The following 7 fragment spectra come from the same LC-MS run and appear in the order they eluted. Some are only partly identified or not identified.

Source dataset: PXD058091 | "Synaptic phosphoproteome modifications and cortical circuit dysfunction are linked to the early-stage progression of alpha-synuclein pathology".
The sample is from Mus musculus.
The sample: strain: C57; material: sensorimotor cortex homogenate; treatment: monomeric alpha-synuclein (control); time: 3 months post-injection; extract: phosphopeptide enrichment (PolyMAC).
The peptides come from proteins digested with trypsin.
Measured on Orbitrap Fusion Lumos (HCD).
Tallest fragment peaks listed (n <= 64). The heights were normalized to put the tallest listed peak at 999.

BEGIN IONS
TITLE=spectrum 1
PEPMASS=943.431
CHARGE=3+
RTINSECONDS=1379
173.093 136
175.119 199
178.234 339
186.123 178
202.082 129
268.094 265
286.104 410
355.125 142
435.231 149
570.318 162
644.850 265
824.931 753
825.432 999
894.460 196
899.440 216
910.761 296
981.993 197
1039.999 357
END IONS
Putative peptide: no confident match

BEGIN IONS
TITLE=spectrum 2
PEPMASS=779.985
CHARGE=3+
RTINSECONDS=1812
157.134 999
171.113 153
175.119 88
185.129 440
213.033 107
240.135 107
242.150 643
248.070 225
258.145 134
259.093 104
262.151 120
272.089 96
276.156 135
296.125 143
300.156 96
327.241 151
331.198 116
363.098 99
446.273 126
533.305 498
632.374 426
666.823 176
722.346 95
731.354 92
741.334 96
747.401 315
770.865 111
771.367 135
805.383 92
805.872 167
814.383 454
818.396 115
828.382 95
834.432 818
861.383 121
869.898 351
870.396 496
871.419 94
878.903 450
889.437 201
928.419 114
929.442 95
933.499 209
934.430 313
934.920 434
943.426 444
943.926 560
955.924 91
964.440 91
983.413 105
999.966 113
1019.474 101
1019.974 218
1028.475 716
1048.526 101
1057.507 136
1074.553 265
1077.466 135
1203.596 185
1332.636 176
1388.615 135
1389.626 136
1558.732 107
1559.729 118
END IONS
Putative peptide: SC(cam)DNAS(ph)AKSSDSDVSDVSAISR - 0.30; else SC(cam)DNASAKSS(ph)DSDVSDVSAISR - 0.20; else SC(cam)DNASAKSSDS(ph)DVSDVSAISR - 0.20; else SC(cam)DNASAKS(ph)SDSDVSDVSAISR - 0.15
Localization is not certain.
Peak labels (top candidate): [(175.12, "y1"), (240.14, "VSA-H2O internal"), (248.07, "b2"), (258.15, "VSA internal"), (262.15, "y2"), (363.10, "b3"), (446.27, "y4"), (533.31, "y5"), (632.37, "y6"), (747.40, "y7"), (834.43, "y8"), (933.50, "y9"), (1048.53, "y10")]

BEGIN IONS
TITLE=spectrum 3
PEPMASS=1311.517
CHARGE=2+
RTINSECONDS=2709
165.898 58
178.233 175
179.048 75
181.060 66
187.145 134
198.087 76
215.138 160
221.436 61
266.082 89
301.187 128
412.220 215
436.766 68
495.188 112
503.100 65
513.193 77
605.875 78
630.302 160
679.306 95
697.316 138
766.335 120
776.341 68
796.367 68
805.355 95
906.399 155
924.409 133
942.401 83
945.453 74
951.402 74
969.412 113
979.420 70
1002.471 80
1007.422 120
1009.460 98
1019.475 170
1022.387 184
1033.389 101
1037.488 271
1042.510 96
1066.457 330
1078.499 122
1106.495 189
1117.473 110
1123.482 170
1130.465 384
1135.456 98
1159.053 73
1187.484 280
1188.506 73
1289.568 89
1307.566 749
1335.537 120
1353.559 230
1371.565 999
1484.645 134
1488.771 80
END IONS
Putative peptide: TLS(ph)QSSES(ph)GTLPSGPPGHTM(ox)EVSC(cam) - 0.20; else TLS(ph)QSS(ph)ESGTLPSGPPGHTM(ox)EVSC(cam) - 0.15; else TLS(ph)QS(ph)SESGTLPSGPPGHTM(ox)EVSC(cam) - 0.10; else TLSQSS(ph)ES(ph)GTLPSGPPGHTM(ox)EVSC(cam) - 0.10
Localization is not certain.
Peak labels (top candidate): [(179.05, "y1"), (187.15, "a2"), (215.14, "b2"), (266.08, "y2"), (412.22, "b4-H3PO4"), (942.40, "b19-H3PO4^2"), (969.41, "y9-CH4SO"), (1033.39, "y9"), (1066.46, "y10-CH4SO"), (1123.48, "y11-CH4SO"), (1130.47, "y10"), (1187.48, "y11"), (1307.57, "y13-CH4SO"), (1353.56, "y13-H2O"), (1371.57, "y13"), (1484.65, "y14")]

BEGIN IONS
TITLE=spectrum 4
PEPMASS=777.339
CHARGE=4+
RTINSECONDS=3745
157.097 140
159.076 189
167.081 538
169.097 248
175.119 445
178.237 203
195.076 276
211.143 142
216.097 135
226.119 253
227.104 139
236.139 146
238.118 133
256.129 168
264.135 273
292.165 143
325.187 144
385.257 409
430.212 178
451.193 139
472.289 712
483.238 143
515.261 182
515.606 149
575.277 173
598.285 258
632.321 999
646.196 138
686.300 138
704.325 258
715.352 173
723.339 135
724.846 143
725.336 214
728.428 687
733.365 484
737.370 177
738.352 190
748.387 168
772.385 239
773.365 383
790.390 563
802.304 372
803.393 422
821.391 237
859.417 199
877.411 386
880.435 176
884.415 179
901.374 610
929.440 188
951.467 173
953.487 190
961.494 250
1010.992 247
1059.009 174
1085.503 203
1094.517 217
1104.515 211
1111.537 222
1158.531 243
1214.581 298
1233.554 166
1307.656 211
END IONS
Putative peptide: KYS(ph)DVEVPASVTGHSFASDGDSGTC(cam)SPLR - 0.90
Modified residues: phosphorylation on S3 and carbamidomethylation on C25
Chemical formula: C127H197N36O51PS
Theoretical neutral mass: 3105.3387 Da
Peak labels: [(159.08, "AS internal"), (169.10, "PA internal"), (175.12, "y1"), (211.14, "PL internal"), (238.12, "PAS-H2O internal"), (256.13, "PAS internal"), (292.17, "b2"), (385.26, "y3"), (430.21, "y8-H2O^2"), (451.19, "b7^2"), (472.29, "y4"), (575.28, "b5-H3PO4"), (632.32, "y5"), (704.33, "b6-H3PO4"), (715.35, "y6-H2O"), (733.37, "y6"), (772.39, "y7-H2O"), (773.37, "y7-NH3"), (790.39, "y7"), (802.30, "b6"), (803.39, "b7-H3PO4"), (859.42, "y8-H2O"), (877.41, "y8"), (901.37, "b7")]

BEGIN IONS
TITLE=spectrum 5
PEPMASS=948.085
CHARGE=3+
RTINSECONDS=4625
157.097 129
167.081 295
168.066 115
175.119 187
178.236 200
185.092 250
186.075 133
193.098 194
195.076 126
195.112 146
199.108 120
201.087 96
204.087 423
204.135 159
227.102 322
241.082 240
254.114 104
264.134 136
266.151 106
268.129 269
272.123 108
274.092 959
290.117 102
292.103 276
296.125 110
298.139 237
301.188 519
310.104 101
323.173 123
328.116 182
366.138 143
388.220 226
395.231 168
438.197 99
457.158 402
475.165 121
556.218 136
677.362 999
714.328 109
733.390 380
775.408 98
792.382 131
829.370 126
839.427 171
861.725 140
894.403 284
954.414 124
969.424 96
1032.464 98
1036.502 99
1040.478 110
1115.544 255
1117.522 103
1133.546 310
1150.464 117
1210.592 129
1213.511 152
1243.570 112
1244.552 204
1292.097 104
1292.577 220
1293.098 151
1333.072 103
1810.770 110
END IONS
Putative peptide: GYSYFTGSSPPLS(ph)PSTPSESPTFSPGK - 0.10; else GYSYFTGSSPPLSPST(ph)PSESPTFSPGK - 0.10; else GYSYFTGSS(ph)PPLSPSTPSESPTFSPGK - 0.10; else GYSY(ph)FTGSSPPLSPSTPSESPTFSPGK - 0.05
Localization is not certain.
Peak labels (top candidate): [(193.10, "a2"), (204.14, "y2"), (290.12, "b3-H2O"), (301.19, "y3"), (388.22, "y4"), (733.39, "y7"), (1036.50, "y10"), (1115.54, "y11-H2O"), (1133.55, "y11")]

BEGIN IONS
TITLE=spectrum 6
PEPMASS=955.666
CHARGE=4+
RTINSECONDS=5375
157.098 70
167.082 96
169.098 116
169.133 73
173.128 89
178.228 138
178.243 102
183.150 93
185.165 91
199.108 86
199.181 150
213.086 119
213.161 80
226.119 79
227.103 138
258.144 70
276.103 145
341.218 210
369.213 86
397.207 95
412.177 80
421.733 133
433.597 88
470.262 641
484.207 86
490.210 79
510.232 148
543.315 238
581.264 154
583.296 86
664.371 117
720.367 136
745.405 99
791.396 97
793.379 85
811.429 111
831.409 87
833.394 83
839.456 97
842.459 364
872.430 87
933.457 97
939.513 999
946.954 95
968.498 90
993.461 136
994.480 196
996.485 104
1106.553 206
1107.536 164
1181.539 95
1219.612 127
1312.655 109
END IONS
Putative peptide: GHDLSPLASDILTNTS(ph)GS(ph)M(ox)DEGDDYLPPTTPAVEK - 0.25; else GHDLSPLASDILTNT(ph)SGS(ph)M(ox)DEGDDYLPPTTPAVEK - 0.15; else GHDLSPLASDILTNTS(ph)GSM(ox)DEGDDY(ph)LPPTTPAVEK - 0.10; else GHDLSPLASDILT(ph)NTSGS(ph)M(ox)DEGDDYLPPTTPAVEK - 0.05
Localization is not certain.
Peak labels (top candidate): [(169.10, "PA internal"), (199.11, "PT internal"), (258.14, "y2-H2O"), (369.21, "SPLA internal"), (397.21, "PPTT internal"), (421.73, "y8^2"), (470.26, "y9^2"), (510.23, "b5"), (543.32, "y5"), (720.37, "b7"), (745.41, "y7"), (791.40, "b8"), (831.41, "b17-H3PO4^2"), (842.46, "y8"), (939.51, "y9"), (993.46, "b10"), (1106.55, "b11"), (1219.61, "b12"), (1312.66, "y12-H2O")]

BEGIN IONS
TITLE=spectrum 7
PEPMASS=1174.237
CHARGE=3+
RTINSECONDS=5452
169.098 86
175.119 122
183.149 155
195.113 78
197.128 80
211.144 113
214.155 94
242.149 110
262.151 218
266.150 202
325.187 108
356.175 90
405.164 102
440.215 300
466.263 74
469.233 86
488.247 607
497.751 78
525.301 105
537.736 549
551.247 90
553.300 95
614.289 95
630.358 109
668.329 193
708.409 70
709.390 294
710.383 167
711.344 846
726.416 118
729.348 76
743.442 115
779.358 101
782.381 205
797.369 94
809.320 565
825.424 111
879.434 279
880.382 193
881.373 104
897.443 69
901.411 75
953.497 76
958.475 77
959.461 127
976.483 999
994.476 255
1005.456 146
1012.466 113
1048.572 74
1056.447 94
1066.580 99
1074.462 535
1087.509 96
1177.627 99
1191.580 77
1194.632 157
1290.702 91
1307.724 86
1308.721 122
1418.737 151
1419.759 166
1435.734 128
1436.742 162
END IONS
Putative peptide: QLGLAKDPLEEIQPLNDLDESQPPAPGS(ph)PESR - 0.90
Modified residues: phosphorylation on S28
Chemical formula: C148H239N40O57P
Theoretical neutral mass: 3519.6770 Da
Peak labels: [(169.10, "PA internal"), (175.12, "y1"), (183.15, "PL-CO internal"), (195.11, "PP internal"), (211.14, "PL internal"), (214.16, "a2"), (242.15, "b2"), (262.15, "y2"), (266.15, "PPA internal"), (325.19, "PLN internal"), (356.18, "y7-H3PO4^2"), (405.16, "y7^2"), (440.22, "y9-H3PO4^2"), (466.26, "b5-NH3"), (469.23, "PLEE internal"), (488.25, "y4"), (537.74, "y10^2"), (553.30, "PLNDL internal"), (614.29, "y6-H3PO4"), (668.33, "PLNDLD internal"), (708.41, "b7-H2O"), (709.39, "b7-NH3"), (711.34, "y7-H3PO4"), (726.42, "b7"), (782.38, "y8-H3PO4"), (809.32, "y7"), (879.43, "y9-H3PO4"), (881.37, "y16^2"), (976.48, "y10-H3PO4"), (994.48, "y19-H3PO4^2"), (1048.57, "b10-NH3"), (1056.45, "y10-H2O"), (1074.46, "y10"), (1191.58, "y12-H3PO4"), (1194.63, "b11"), (1290.70, "b12-NH3"), (1307.72, "b12"), (1308.72, "b12 M+1")]